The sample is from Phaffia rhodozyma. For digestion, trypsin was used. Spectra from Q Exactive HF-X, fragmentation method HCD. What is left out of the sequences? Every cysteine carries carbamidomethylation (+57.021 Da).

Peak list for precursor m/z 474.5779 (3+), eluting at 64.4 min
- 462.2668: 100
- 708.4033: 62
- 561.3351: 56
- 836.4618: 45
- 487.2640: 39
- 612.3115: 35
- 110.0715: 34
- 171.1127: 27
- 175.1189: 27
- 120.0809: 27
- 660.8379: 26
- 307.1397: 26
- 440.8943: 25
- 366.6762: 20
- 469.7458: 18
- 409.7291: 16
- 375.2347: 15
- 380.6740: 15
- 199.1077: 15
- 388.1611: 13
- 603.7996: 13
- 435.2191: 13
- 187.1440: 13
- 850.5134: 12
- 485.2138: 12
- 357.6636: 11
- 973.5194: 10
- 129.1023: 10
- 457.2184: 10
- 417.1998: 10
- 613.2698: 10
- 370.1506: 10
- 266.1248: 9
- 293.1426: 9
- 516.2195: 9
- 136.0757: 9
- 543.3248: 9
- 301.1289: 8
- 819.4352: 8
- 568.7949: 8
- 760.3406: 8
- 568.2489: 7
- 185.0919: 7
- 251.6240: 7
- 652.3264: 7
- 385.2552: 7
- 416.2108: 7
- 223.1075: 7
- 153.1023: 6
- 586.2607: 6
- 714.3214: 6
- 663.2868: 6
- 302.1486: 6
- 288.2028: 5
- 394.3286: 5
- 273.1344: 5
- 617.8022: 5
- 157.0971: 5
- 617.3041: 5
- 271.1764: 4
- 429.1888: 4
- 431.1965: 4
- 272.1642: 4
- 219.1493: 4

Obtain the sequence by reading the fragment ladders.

From precursor m/z 474.5779 and charge 3+, the neutral mass comes to 1420.712 Da.

In the y series, reading runs from the C-terminus and begins at water plus a proton (19.018):
y1 175.1189: +156.1011 = R
y2 288.2028: +113.0839 = L/I
y3 375.2347: +87.0319 = S
y4 462.2668: +87.0321 = S
y5 561.3351: +99.0683 = V
y6 708.4033: +147.0682 = F
y7 836.4618: +128.0585 = Q
y8 973.5194: +137.0576 = H
Spacing between the final y ion and MH+: 448.20 = a gap of unknown composition

b ladder, starting at 1.007 for a proton, read from the N-terminus:
b2 199.1077: +198.1004 = a mass that would fit P + T
b(n) 586.2607: +387.1530 = a gap of unknown composition
b(n) 714.3214: +128.0607 = Q

Between the cleavages of b 199.1077 and y 973.5194, by the precursor mass: 250.10 = a mass that would fit S + Y

The steps fix (198.1004 Da)(250.10 Da)HQFVSSLR, where a mass stands for residues that they leave open. Any L could be I.

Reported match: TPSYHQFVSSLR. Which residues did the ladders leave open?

198.1004 = TP (calculated 198.100)
250.10 = SY (calculated 250.095)
Peptide mass: 1420.710 Da (calculated).

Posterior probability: 99%
Assignments: 462.27: y4 | 708.40: y6 | 561.34: y5 | 836.46: y7 | 487.26: y8++ | 612.31: y10++ | 110.07: imm. H | 171.11: a2 | 175.12: y1 | 120.08: imm. F | 660.84: y11++ | 440.89: y11+++ | 409.73: y7-H2O++ | 375.23: y3 | 199.11: b2 | 388.16: internal SYH | 603.80: y10-NH3++ | 485.21: internal PSYH | 357.66: b6++ | 973.52: y8 | 613.27: internal PSYHQ | 370.15: internal SYH-H2O | 266.12: internal HQ | 516.22: internal SYHQ | 136.08: imm. Y | 543.32: y5-H2O | 301.13: internal YH | 819.44: y7-NH3 | 568.79: y9++ | 760.34: internal PSYHQF | 568.25: b5-H2O | 185.09: internal PS | 652.33: y11-NH3++ | 586.26: b5 | 714.32: b6 | 288.20: y2 | 273.13: internal YH-CO | 157.10: internal PS-CO | 271.18: y2-NH3 | 429.19: internal YHQ | 431.20: b7++ | 272.16: y5-H2O++